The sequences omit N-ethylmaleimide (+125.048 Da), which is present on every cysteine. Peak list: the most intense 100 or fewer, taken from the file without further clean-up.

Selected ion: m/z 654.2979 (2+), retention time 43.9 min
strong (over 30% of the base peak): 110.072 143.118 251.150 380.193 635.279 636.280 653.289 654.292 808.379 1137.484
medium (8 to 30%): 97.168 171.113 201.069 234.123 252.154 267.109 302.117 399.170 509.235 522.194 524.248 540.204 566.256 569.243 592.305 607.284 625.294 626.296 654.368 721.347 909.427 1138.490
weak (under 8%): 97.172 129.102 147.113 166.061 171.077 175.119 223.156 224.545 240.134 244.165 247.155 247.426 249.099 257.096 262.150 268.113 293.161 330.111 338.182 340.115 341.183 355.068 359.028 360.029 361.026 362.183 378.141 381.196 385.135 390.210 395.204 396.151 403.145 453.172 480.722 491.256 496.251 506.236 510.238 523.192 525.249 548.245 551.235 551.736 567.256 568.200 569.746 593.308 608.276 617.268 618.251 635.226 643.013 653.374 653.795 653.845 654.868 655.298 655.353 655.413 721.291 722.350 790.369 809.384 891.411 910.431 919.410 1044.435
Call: AVCTSETTQSR, 99%
Modified residues: only the fixed ones
Molecular formula: C51H86N16O22S
Calculated monoisotopic mass: 1306.5823 Da
Precursor mass error: -0.8 ppm
Measured neutral mass: 1306.581 Da
Fragment matches:
175.119	y1 +R
262.150	y2 +S
390.210	y3 +Q
491.256	y4 +T
592.305	y5 +T
721.347	y6 +E
808.379	y7 +S
909.427	y8 +T
1137.484	y9 +C
569.243	y9 2+
171.113	b2 +AV
399.170	b3 +C
790.369	y7-H2O
891.411	y8-H2O
143.118	a2
569.746	y9 2+ isotope
593.308	y5 isotope
722.350	y6 isotope
809.384	y7 isotope
910.431	y8 isotope
1138.490	y9 isotope

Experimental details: The material is from Drosophila melanogaster. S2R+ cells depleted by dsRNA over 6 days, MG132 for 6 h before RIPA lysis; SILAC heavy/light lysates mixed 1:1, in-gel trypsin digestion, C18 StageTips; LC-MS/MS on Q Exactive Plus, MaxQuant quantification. The sample: strain: S2R+; material: cells; genotype: control knockdown (lacZ dsRNA). Protease for the digest: trypsin. Setup: Q Exactive Plus, HCD.